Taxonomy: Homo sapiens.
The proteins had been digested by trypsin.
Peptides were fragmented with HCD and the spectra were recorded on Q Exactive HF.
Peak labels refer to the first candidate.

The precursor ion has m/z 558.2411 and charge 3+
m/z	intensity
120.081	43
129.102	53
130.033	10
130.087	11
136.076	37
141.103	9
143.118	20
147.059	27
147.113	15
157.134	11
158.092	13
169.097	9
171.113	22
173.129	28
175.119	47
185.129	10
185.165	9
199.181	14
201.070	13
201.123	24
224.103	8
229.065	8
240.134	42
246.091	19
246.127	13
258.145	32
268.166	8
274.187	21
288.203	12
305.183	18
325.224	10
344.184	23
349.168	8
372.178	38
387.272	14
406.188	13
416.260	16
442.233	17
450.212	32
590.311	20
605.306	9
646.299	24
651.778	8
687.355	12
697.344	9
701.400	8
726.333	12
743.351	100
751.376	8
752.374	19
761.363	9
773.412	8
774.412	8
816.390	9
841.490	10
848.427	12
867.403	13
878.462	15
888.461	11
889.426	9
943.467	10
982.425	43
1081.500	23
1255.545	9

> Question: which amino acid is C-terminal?
Lysine, K.

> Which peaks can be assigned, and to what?
147.11 = y1 +K, 305.18 = y3 +GT, 605.31 = y5 +YH, 752.37 = y6 +F, 867.40 = y7 +D, 982.43 = y8 +D, 1081.50 = y9 +V, 1255.55 = y10 +C(pam), 246.09 = b2 +MN, 129.10 = y1-H2O, 130.09 = y1-NH3, 229.07 = b2-NH3, 120.08 = imm. F, 136.08 = imm. Y

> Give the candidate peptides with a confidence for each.
MNATC(pam)VDDFYHGTK
Reliability: 99%
Other possibilities: none in contention

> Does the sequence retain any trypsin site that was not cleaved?
There are none.

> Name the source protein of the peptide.
Dihydropyrimidinase-related protein 5 (DPYSL5, Q9BPU6), residues 74 to 87.

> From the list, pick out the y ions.
y1, y3, y5, y6, y7, y8, y9 and y10.